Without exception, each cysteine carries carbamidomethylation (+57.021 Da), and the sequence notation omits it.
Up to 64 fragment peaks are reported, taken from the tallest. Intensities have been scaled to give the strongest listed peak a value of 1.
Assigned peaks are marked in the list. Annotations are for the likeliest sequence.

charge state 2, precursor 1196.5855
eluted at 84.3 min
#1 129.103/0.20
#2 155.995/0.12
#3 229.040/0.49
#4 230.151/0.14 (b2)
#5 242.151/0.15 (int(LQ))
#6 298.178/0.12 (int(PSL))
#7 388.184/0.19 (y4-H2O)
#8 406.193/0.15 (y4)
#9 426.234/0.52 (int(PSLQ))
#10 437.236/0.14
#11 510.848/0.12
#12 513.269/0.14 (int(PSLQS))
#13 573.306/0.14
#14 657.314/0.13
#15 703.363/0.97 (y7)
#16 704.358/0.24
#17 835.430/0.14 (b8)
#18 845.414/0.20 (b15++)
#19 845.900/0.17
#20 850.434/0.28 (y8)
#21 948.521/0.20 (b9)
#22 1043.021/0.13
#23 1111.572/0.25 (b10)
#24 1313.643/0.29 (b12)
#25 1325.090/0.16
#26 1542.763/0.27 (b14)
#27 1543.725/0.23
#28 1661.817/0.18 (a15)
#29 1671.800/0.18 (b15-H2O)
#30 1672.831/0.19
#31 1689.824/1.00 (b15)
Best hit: KTPQGPPEIYSDTQFPSLQSTA
Posterior probability: 0.90
Chemical formula: C106H162N26O37
Calculated monoisotopic mass: 2391.1594 Da
Precursor error: -1.2 ppm
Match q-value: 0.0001
From protein: Protein CDV3 homolog (CDV3, Q9UKY7)
Protein positions: 181-202
Organism: Homo sapiens
Precursor neutral mass: 2391.156 Da
Residues the ladder does not order: K1-T2, P3-E8, S11-D12, T13-Q14, P16-L18, Q19-A22

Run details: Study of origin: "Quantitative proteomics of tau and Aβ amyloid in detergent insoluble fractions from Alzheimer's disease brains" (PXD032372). This sample is of Homo sapiens origin. Sample details: material: frontal cortex; clinical group: Alzheimer's disease. enzyme=Lys-N. Precursors were fragmented using HCD; instrument: Orbitrap Eclipse.